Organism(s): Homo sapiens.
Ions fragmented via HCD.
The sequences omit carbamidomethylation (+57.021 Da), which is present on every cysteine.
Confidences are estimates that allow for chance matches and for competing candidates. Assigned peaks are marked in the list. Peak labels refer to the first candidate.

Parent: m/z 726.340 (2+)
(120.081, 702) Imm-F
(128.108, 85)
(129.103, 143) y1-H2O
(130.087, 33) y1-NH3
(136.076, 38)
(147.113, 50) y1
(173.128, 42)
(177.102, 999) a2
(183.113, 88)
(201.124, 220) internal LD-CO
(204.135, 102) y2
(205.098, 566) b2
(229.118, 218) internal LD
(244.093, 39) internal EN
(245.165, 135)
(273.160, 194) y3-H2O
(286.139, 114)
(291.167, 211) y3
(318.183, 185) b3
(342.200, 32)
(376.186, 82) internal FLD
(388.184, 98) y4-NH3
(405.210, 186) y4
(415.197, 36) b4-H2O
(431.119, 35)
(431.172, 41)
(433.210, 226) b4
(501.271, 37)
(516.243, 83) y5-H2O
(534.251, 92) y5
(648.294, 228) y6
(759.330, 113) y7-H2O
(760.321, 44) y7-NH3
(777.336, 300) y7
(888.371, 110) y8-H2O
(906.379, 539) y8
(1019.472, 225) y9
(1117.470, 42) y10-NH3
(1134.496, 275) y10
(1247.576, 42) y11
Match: GFLDIEENENSGK
Match confidence: 0.99
Modified residues: none
Theoretical neutral mass: 1450.6576 Da
Intensity explained: 91%
Cleavages seen: 11 of 12
Source protein: Pleckstrin homology domain-containing family A member 1 (PLEKHA1, Q9HB21)
Protein positions: 12-24
Organism: Homo sapiens
Order not fixed by the main ion series: G1-F2